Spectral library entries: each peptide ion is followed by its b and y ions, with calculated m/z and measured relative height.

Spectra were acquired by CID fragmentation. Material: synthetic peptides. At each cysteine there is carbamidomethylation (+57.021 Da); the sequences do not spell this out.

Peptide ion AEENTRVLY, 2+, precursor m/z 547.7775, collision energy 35
182.081 ... 40 <y1>
201.087 ... 11 <b2>
295.165 ... 26 <y2>
330.130 ... 4 <b3>
351.164 ... 2 <b6^2+>
394.234 ... 6 <y3>
400.698 ... 12 <b7^2+>
444.173 ... 13 <b4>
447.738 ... 29 <y7^2+>
457.241 ... 78 <b8^2+>
512.259 ... 4 <y8^2+>
651.382 ... 7 <y5>
701.321 ... 17 <b6>
765.425 ... 11 <y6>
800.390 ... 49 <b7>
894.468 ... 29 <y7>
913.474 ... 100 <b8>

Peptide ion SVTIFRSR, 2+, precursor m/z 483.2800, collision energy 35
175.119 ... 20 <y1>
187.108 ... 43 <b2>
262.151 ... 19 <y2>
283.164 ... 4 <y4^2+>
288.155 ... 26 <b3>
339.706 ... 18 <y5^2+>
352.708 ... 2 <b6^2+>
390.230 ... 100 <y6^2+>
396.224 ... 4 <b7^2+>
401.239 ... 16 <b4>
418.252 ... 11 <y3>
439.764 ... 19 <y7^2+>
548.308 ... 81 <b5>
565.320 ... 29 <y4>
678.405 ... 15 <y5>
704.409 ... 16 <b6>
779.452 ... 27 <y6>
791.441 ... 20 <b7>

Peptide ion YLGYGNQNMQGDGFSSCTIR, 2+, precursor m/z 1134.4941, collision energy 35
389.251 ... 4 <y3>
497.239 ... 2 <b4>
549.281 ... 12 <y4>
550.245 ... 3 <y10^2+>
636.313 ... 27 <y5>
668.304 ... 4 <b6>
723.345 ... 51 <y6>
796.362 ... 7 <b7>
800.846 ... 1 <y14^2+>
857.867 ... 7 <y15^2+>
870.414 ... 10 <y7>
886.378 ... 7 <y16^2+>
910.405 ... 9 <b8>
927.435 ... 74 <y8>
967.910 ... 19 <y17^2+>
996.420 ... 97 <y18^2+>
1041.446 ... 12 <b9>
1042.462 ... 27 <y9>
1052.962 ... 6 <y19^2+>
1099.484 ... 100 <y10>
1169.504 ... 13 <b10>
1226.526 ... 2 <b11>
1227.542 ... 51 <y11>
1341.553 ... 33 <b12>
1358.583 ... 27 <y12>
1398.574 ... 3 <b13>
1472.626 ... 31 <y13>
1545.643 ... 10 <b14>
1600.684 ... 9 <y14>
1632.675 ... 5 <b15>
1714.727 ... 5 <y15>
1719.707 ... 2 <b16>
1771.749 ... 16 <y16>
1879.737 ... 1 <b17>

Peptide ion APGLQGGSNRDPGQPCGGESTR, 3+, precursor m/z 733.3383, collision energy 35
226.119 ... 2 <b3>
339.203 ... 6 <b4>
363.199 ... 4 <y3>
432.187 ... 33 <y8^2+>
467.261 ... 9 <b5>
492.241 ... 7 <y4>
496.217 ... 2 <y9^2+>
524.283 ... 2 <b6>
527.257 ... 24 <b11^2+>
549.263 ... 2 <y5>
573.254 ... 10 <y11^2+>
575.784 ... 2 <b12^2+>
604.294 ... 2 <b13^2+>
606.284 ... 10 <y6>
668.336 ... 28 <b8>
708.818 ... 2 <y13^2+>
716.850 ... 2 <b15^2+>
766.315 ... 12 <y7>
796.865 ... 2 <b16^2+>
809.355 ... 7 <y15^2+>
837.866 ... 19 <y16^2+>
863.368 ... 70 <y8>
866.377 ... 100 <y17^2+>
918.408 ... 4 <b19^2+>
930.406 ... 72 <y18^2+>
938.480 ... 2 <b10>
986.948 ... 9 <y19^2+>
991.426 ... 2 <y9>
1015.459 ... 43 <y20^2+>
1048.448 ... 2 <y10>
1053.507 ... 11 <b11>
1063.985 ... 1 <y21^2+>
1145.500 ... 30 <y11>
1207.581 ... 2 <b13>
1335.640 ... 10 <b14>

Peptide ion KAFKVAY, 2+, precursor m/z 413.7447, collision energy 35
182.081 ... 42 <y1>
200.139 ... 5 <b2>
253.118 ... 19 <y2>
323.208 ... 13 <b6^2+>
347.208 ... 7 <b3>
349.697 ... 1 <y6^2+>
352.187 ... 3 <y3>
475.303 ... 7 <b4>
480.282 ... 7 <y4>
574.371 ... 12 <b5>
627.350 ... 54 <y5>
645.408 ... 27 <b6>
698.387 ... 100 <y6>

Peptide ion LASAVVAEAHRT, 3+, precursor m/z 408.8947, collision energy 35
185.128 ... 14 <b2>
242.635 ... 2 <y4^2+>
272.160 ... 1 <b3>
343.198 ... 2 <b4>
392.209 ... 7 <y7^2+>
442.266 ... 11 <b5>
477.262 ... 7 <y9^2+>
484.263 ... 1 <y4>
520.778 ... 100 <y10^2+>
556.296 ... 21 <y11^2+>
684.342 ... 1 <y6>

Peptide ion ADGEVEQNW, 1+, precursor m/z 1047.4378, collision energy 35
319.140 ... 6 <y2>
373.135 ... 3 <b4>
447.199 ... 18 <y3>
472.204 ... 11 <b5>
576.241 ... 21 <y4>
601.246 ... 18 <b6>
675.310 ... 15 <y5>
729.305 ... 79 <b7>
804.352 ... 3 <y6>
843.348 ... 100 <b8>
861.374 ... 22 <y7>
976.401 ... 3 <y8>

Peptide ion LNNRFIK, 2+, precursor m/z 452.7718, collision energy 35
147.113 ... 19 <y1>
228.134 ... 6 <b2>
260.197 ... 6 <y2>
282.187 ... 1 <y4^2+>
323.177 ... 3 <b5^2+>
339.208 ... 4 <y5^2+>
342.177 ... 1 <b3>
379.719 ... 4 <b6^2+>
396.230 ... 35 <y6^2+>
407.265 ... 7 <y3>
498.278 ... 8 <b4>
563.366 ... 3 <y4>
645.347 ... 28 <b5>
677.409 ... 19 <y5>
758.431 ... 100 <b6>
791.452 ... 9 <y6>

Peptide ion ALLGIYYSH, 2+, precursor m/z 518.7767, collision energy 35
185.128 ... 25 <b2>
243.109 ... 5 <y2>
298.213 ... 22 <b3>
341.663 ... 1 <y5^2+>
355.234 ... 21 <b4>
370.174 ... 1 <y6^2+>
406.172 ... 20 <y3>
426.716 ... 78 <y7^2+>
468.318 ... 69 <b5>
483.258 ... 12 <y8^2+>
569.235 ... 100 <y4>
631.381 ... 14 <b6>
682.320 ... 24 <y5>
739.341 ... 91 <y6>
794.445 ... 8 <b7>
852.425 ... 73 <y7>